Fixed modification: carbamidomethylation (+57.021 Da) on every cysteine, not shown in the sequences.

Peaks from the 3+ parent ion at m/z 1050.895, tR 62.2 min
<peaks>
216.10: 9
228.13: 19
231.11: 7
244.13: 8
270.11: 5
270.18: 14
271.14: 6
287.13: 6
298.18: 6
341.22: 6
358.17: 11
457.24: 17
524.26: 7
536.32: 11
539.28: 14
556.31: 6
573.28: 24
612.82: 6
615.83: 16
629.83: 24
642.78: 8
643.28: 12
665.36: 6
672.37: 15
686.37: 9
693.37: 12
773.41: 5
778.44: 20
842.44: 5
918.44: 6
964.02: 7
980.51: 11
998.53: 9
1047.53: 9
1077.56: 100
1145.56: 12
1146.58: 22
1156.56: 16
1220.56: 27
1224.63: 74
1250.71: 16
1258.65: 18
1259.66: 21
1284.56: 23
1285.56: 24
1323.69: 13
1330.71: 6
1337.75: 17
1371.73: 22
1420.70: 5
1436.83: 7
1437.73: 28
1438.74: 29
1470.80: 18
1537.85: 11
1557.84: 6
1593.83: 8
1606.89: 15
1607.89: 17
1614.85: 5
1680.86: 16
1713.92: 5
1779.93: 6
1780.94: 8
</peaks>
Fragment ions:
mz,ion
536.32,y4
665.36,y5 +E
778.44,y6 +I
980.51,y8 +SD
1077.56,y9 +P
539.28,y9(2+)
1224.63,y10 +F
612.82,y10(2+)
1323.69,y11 +V
1437.73,y12 +N
1593.83,y14 +GV
1680.86,y15 +S
1779.93,y16 +V
228.13,b2 +IN
341.22,b3 +I
998.53,b9
1145.56,b10 +M[+15.9949]
573.28,b10(2+)
1258.65,b11 +L
629.83,b11(2+)
1371.73,b12 +I
686.37,b12(2+)
1470.80,b13 +V
1557.84,b14 +S
1614.85,b15 +G
1713.92,b16 +V
964.02,b18(2+) +NV
1420.70,y12-17
244.13,internal VSG
271.14,internal GVN
358.17,internal SGVN
1259.66,b11+i
1438.74,y12+i
1780.94,y16+i
Top candidate: INITGRLDDM[+15.9949]LIVSGVNVFPSDIEYVVR (confidence 0.99)
Modifications: oxidation on M10
Formula: C140H228N36O44S
Monoisotopic mass: 3149.6431 Da
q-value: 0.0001
Source protein: Phenylacetate--CoA ligase (Cthe_2792, A3DJ62)
Organism: Acetivibrio thermocellus

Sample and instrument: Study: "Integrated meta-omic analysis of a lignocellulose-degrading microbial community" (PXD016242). The sample: organism: SEM1b microbial consortium (Ruminiclostridium thermocellum, Coprothermobacter proteolyticus, Methanothermobacter thermautotrophicus and others); material: cells from culture; medium: spruce cellulose medium; time: 23 h. The sample was digested using trypsin. Instrument: Q Exactive, HCD.